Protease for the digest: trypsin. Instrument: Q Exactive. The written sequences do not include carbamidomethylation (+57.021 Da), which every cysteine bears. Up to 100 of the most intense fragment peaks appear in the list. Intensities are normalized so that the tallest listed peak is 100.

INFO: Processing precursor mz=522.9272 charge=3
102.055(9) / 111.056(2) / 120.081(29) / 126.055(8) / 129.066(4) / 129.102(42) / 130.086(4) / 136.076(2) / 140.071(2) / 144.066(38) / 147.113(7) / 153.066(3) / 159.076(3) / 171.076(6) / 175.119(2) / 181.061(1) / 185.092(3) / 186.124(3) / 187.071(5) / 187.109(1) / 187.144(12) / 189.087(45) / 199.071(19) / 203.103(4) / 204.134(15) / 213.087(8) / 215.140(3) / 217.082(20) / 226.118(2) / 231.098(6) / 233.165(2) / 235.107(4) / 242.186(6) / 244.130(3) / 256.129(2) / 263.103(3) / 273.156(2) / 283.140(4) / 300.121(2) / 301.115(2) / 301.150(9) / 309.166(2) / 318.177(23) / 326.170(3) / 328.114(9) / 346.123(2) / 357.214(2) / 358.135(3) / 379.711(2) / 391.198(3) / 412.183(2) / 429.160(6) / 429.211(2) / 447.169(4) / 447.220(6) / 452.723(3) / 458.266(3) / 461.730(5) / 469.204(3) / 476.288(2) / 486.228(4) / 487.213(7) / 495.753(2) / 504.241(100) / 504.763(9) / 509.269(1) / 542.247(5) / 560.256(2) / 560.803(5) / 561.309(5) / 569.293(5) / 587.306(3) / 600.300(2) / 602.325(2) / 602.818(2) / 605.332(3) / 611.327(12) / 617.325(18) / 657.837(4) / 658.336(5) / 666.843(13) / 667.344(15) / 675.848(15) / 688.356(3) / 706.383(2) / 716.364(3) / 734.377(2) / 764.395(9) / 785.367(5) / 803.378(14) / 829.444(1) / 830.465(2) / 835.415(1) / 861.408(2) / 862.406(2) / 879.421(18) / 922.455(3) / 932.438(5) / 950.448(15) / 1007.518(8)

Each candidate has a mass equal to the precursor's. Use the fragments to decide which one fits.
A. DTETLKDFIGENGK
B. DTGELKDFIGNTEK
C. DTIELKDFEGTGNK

A; DTETLKDFIGENGK.

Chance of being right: 99%
Peaks accounted for:
102.055: immonium E
120.081: immonium F
129.102: y1-H2O
130.086: y1-NH3
147.113: y1
159.076: int(GE-CO)
186.124: y2-H2O
187.071: int(GE)
187.109: y2-NH3
187.144: int(TL-CO)
189.087: a2
199.071: b2-H2O
203.103: int(TE-CO)
204.134: y2
213.087: int(TE-H2O)
215.140: int(TL)
217.082: b2
231.098: int(TE)
235.107: int(DF-CO)
242.186: int(LK)
244.130: int(KD)
263.103: int(DF)
301.115: int(GEN)
301.150: y3-NH3
309.166: y6++
318.177: y3
328.114: b3-H2O
346.123: b3
357.214: int(LKD)
358.135: int(GENG)
391.198: int(KDF)
429.160: b4-H2O
429.211: y4-H2O
447.169: b4
447.220: y4
486.228: y5-H2O
487.213: y5-NH3
495.753: y9-NH3++
504.241: y5
542.247: b5-H2O
560.256: b5
560.803: y10++
561.309: y10++ M+1
600.300: y6-NH3
602.325: y11-H2O++
602.818: y11-NH3++
611.327: y11++
617.325: y6
666.843: y12-H2O++
667.344: y12-H2O++ M+1
675.848: y12++
688.356: b6
764.395: y7
785.367: b7-H2O
803.378: b7
861.408: y8-H2O
879.421: y8
922.455: a8
932.438: b8-H2O
950.448: b8
1007.518: y9